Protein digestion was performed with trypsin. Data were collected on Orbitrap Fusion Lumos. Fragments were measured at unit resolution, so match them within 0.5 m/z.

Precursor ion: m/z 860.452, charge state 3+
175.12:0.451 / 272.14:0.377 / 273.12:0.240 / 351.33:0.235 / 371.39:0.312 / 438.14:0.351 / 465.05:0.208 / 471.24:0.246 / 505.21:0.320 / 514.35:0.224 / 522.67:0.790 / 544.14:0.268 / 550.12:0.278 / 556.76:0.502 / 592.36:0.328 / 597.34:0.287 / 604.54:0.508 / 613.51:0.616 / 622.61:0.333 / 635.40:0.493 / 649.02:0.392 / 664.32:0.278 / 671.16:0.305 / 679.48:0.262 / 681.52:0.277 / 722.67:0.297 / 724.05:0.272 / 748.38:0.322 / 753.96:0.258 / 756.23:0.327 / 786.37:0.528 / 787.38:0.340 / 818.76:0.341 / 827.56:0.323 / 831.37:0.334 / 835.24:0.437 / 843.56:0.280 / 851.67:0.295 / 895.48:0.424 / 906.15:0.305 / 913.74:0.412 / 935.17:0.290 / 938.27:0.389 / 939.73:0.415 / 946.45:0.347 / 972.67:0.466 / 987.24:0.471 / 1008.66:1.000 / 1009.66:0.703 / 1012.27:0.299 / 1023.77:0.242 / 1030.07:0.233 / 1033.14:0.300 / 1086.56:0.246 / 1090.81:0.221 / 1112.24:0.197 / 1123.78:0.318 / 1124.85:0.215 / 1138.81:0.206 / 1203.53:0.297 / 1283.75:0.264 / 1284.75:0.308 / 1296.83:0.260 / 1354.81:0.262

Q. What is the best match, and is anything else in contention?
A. KEDRIDVQQLAC(+57.02)DPYLLPHIR
Probability: 0.99
Could also be: none

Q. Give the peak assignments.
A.
m/z 175.12: y1
m/z 635.40: y5
m/z 748.38: y6
m/z 1008.66: y8
m/z 1123.78: y9
m/z 1283.75: y10
m/z 1354.81: y11
m/z 556.76: b9 2+
m/z 613.51: b10 2+
m/z 1296.83: b11
m/z 649.02: b11 2+
m/z 786.37: b13 2+
m/z 835.24: b14 2+
m/z 1203.53: b20 2+
m/z 1009.66: y8 13C
m/z 1124.85: y9 13C

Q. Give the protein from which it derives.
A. Serine/threonine-protein kinase tousled-like 2 (TLK2, Q86UE8), residues 726 to 746.

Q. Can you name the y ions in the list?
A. y1, y5, y6, y8, y9, y10 and y11.

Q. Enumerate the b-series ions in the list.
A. b9, b10, b11, b13, b14 and b20.

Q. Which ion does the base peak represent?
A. m/z 1008.66 is labelled y8, which refers to the last 8 residues (PYLLPHIR), charge 1+.